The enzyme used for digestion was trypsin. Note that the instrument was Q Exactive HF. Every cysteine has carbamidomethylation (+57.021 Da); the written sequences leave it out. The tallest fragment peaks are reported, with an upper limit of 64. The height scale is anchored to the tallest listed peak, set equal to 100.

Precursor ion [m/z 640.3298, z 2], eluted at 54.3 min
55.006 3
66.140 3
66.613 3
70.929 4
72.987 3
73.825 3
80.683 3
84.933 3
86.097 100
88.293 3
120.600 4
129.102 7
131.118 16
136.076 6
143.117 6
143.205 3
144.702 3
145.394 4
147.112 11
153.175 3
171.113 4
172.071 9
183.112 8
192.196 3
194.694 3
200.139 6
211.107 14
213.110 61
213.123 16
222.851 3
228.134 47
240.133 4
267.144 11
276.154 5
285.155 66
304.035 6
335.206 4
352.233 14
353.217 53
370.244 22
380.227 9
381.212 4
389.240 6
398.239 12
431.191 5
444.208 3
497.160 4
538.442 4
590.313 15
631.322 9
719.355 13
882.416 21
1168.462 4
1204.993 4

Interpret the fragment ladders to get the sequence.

From precursor m/z 640.3298 and charge 2+, the neutral mass comes to 1278.645 Da.

With water plus a proton (19.018) as the starting point, the y ladder from the C-terminus reads:
y1 147.112: +128.094 = K
y2 276.154: +129.042 = E
y3 389.240: +113.086 = L/I
y5 590.313: +201.073 = a gap consistent with N + S
y6 719.355: +129.042 = E
y7 882.416: +163.061 = Y
From the end of the y ladder to the whole peptide (MH+): 397.24 = a stretch of undetermined residues

b series (read from the N-terminus; start 1.007, a proton):
b2 228.134: +227.127 = a gap consistent with A + R, or L/I + N, or Q + V
b3 285.155: +57.021 = G
b4 398.239: +113.084 = L/I

The steps fix {227.127}GLYE{201.073}LEK, where a mass stands for residues that they leave open. I and L are not distinguished.

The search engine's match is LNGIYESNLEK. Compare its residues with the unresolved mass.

LN weighs 227.127, for the gap of 227.127.
SN weighs 201.075, for the gap of 201.073.
The peptide's calculated mass is 1278.646 Da.

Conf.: 0.99
Ion assignments: {"147.112": "y1 +K", "276.154": "y2 +E", "389.240": "y3 +L", "590.313": "y5 +SN", "719.355": "y6 +E", "882.416": "y7 +Y", "228.134": "b2 +LN", "285.155": "b3 +G", "398.239": "b4 +I", "129.102": "y1-H2O", "211.107": "b2-NH3", "267.144": "b3-H2O", "380.227": "b4-H2O", "381.212": "b4-NH3", "200.139": "a2", "370.244": "a4", "631.322": "precursor-H2O++", "143.117": "int GI-CO", "171.113": "int GI", "172.071": "int NG", "444.208": "int ESNL", "86.097": "imm L/I", "136.076": "imm Y"}